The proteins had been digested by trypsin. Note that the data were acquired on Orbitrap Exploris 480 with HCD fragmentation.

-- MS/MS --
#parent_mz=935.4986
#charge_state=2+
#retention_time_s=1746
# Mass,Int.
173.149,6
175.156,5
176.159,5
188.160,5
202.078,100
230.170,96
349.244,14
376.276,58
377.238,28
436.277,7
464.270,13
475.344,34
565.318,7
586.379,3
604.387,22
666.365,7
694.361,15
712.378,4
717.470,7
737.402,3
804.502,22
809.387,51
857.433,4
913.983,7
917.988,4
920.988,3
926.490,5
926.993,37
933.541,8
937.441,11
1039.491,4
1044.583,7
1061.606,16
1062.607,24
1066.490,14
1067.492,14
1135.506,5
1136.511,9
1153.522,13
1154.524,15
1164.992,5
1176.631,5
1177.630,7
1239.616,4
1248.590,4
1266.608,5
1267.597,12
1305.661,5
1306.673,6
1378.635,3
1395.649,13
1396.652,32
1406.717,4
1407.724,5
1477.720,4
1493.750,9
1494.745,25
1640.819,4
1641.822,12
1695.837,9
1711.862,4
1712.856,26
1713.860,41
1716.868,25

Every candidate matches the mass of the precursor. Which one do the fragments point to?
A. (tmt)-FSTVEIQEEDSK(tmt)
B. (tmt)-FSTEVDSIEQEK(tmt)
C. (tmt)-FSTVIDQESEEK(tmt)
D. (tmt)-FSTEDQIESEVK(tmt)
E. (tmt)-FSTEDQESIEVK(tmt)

Answer: E, (tmt)-FSTEDQESIEVK(tmt). b and y ions that find a matching peak: 8 for A, 10 for B, 8 for C, 18 for D and 21 for E.

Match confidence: confident
Peak assignments: 376.28 = y1; 475.34 = y2; 604.39 = y3; 717.47 = y4; 804.50 = y5; 933.54 = y6; 1061.61 = y7; 1176.63 = y8; 1305.66 = y9; 1406.72 = y10; 1493.75 = y11; 377.24 = b1; 464.27 = b2; 565.32 = b3; 694.36 = b4; 809.39 = b5; 937.44 = b6; 1066.49 = b7; 1153.52 = b8; 1266.61 = b9; 1395.65 = b10; 586.38 = y3-H2O; 1044.58 = y7-NH3; 1135.51 = b8-H2O; 1248.59 = b9-H2O; 349.24 = a1; 436.28 = a2; 666.37 = a4; 926.49 = prec-H2O^2; 230.17 = intact tag; 1067.49 = b7+i; 1154.52 = b8+i; 1177.63 = y8+i; 1306.67 = y9+i; 1407.72 = y10+i